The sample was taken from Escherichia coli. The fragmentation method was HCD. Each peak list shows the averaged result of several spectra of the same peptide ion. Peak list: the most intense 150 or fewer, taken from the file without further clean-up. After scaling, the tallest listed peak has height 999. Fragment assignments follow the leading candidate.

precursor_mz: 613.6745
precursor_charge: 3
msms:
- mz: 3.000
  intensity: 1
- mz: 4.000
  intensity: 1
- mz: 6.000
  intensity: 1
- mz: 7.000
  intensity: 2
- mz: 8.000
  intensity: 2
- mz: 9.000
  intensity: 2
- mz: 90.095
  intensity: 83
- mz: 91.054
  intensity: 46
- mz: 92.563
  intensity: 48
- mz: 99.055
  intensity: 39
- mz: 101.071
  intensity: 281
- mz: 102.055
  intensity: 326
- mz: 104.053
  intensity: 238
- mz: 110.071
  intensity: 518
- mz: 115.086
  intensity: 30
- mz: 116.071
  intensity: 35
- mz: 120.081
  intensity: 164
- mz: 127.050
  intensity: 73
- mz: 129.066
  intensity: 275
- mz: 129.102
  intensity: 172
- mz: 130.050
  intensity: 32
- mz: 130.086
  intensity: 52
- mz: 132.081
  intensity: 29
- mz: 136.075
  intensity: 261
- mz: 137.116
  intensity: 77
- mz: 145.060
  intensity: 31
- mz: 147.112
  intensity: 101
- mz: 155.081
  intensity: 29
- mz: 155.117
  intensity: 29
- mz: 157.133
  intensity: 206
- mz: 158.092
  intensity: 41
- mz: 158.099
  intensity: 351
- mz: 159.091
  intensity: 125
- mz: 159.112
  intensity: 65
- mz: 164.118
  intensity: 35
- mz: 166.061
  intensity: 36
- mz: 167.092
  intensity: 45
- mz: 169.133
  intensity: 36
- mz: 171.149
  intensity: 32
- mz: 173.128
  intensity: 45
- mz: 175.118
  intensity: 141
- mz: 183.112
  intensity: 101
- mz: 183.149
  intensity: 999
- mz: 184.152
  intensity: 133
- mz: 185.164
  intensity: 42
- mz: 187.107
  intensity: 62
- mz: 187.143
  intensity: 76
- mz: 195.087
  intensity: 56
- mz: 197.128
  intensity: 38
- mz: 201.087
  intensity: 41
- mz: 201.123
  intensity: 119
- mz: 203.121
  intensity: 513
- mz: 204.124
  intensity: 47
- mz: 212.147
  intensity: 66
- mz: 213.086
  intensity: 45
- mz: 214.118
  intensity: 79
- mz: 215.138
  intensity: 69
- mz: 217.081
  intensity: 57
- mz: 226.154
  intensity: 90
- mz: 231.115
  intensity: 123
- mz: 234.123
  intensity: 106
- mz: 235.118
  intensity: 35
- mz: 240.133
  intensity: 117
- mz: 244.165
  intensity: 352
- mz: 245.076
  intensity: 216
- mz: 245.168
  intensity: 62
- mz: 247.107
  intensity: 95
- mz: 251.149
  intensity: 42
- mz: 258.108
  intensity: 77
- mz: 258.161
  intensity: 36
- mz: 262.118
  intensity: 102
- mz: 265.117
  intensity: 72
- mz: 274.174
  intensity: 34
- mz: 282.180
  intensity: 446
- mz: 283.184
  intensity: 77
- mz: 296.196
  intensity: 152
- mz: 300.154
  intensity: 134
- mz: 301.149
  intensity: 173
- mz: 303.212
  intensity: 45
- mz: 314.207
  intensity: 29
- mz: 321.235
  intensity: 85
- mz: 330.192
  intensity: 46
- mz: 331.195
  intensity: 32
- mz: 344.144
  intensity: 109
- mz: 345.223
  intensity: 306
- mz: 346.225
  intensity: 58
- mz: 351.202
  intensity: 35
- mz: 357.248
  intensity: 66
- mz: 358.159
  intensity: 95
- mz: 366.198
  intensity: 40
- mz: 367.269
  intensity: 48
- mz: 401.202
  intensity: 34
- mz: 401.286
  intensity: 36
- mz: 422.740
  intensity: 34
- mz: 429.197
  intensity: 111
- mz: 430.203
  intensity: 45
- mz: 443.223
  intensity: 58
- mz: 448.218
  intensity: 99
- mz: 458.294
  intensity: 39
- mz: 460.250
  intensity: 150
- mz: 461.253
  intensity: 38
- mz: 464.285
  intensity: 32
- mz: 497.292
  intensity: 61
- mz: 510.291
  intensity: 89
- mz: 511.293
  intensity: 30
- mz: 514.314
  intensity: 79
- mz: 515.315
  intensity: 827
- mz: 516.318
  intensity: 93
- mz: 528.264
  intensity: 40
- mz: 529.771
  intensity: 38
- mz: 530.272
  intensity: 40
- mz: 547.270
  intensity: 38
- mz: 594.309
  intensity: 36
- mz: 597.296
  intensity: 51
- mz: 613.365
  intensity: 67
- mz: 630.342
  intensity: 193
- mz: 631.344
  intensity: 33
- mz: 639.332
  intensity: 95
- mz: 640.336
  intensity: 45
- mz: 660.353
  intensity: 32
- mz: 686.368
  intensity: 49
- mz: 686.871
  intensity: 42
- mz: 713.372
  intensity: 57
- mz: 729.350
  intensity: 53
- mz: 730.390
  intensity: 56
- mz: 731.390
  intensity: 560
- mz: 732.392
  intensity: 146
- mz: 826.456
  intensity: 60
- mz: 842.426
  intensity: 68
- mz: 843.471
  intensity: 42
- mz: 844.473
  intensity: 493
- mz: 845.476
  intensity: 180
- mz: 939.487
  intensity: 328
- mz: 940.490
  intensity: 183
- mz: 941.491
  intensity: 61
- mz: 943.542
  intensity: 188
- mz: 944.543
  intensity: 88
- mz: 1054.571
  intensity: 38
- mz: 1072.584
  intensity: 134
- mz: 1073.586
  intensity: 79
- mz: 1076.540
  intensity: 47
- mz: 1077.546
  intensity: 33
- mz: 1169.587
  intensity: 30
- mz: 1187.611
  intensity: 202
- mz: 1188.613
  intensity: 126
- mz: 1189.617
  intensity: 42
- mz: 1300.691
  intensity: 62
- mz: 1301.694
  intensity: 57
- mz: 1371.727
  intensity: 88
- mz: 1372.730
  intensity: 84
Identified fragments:
321.235,y2 +K[Label:13C(6)15N(2)]R[Label:13C(6)15N(4)]
458.294,y3 +H
515.315,y4 +G
258.161,y4^2+
630.342,y5 +D
731.390,y6 +T
366.198,y6^2+
844.473,y7 +I
422.740,y7^2+
943.542,y8 +V
1072.584,y9 +E
1187.611,y10 +D
594.309,y10^2+
1300.691,y11 +L
1371.727,y12 +A
686.368,y12^2+
145.060,b2 +GS
713.372,y6-H2O
826.456,y7-H2O
1054.571,y9-H2O
127.050,b2-H2O
240.133,b3-H2O
282.180,int(PIA)
296.196,int(VIT-H2O)
300.154,int(ALD)
314.207,int(VIT)
331.195,int(GHK[Label:13C(6)15N(2)])
344.144,int(DEV)
358.159,int(LDE)
429.197,int(ALDE)
510.291,int(PIALD)
639.332,int(PIALDE)
102.055,imm(E)
110.071,imm(H)
283.184,int(PIA) isotope
430.203,int(ALDE) isotope
511.293,int(PIALD) isotope
516.318,y4 isotope
631.344,y5 isotope
640.336,int(PIALDE) isotope
686.871,y12^2+ isotope
732.392,y6 isotope
845.476,y7 isotope
944.543,y8 isotope
1073.586,y9 isotope
1188.613,y10 isotope
1189.617,y10 2nd isotope
1301.694,y11 isotope
1372.730,y12 isotope
Candidates, best first:
- GSLPIALDEVITDGHK[Label:13C(6)15N(2)]R[Label:13C(6)15N(4)] | almost certain, 99%
Mods: a heavy SILAC label on K16 and a heavy SILAC label on R17
Formula: C67[13C]12H133N17[15N]6O26
Calculated mass: 1838.0017 Da
Protein's organism: Escherichia coli
Residues whose order the peaks leave open: G1-S2, L3-I5, K16-R17